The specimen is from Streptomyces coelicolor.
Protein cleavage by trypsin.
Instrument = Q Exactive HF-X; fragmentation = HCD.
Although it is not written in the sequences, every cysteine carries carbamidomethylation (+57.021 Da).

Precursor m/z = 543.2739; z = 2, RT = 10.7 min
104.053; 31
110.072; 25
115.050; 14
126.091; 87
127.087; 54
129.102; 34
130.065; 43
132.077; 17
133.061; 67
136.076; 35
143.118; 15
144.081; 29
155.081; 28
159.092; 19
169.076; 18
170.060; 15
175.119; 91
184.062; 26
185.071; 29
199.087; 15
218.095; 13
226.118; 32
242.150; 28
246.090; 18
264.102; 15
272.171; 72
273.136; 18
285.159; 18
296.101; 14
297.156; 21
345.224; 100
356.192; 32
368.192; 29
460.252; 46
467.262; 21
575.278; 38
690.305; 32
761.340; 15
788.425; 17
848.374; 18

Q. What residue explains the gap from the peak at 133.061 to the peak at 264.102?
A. Measured gap 131.041 versus residue mass 131.040: a match to methionine (M).

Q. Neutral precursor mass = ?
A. That works out to 1084.533 Da: (m/z − 1.00728) × 2.

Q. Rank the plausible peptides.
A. GPAAAVAK(+42.01)NMN - high

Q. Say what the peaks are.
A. 133.061 [y1]; 264.102 [y2]; 155.081 [b2]; 226.118 [b3]; 297.156 [b4]; 368.192 [b5]; 467.262 [b6]; 115.050 [y1-H2O]; 246.090 [y2-H2O]; 127.087 [a2]; 242.150 [internal AAV]; 356.192 [internal AK(+42.01)N]; 104.053 [imm. M]; 126.091 [imm. K(ac)-NH3]; 143.118 [imm. K(ac)]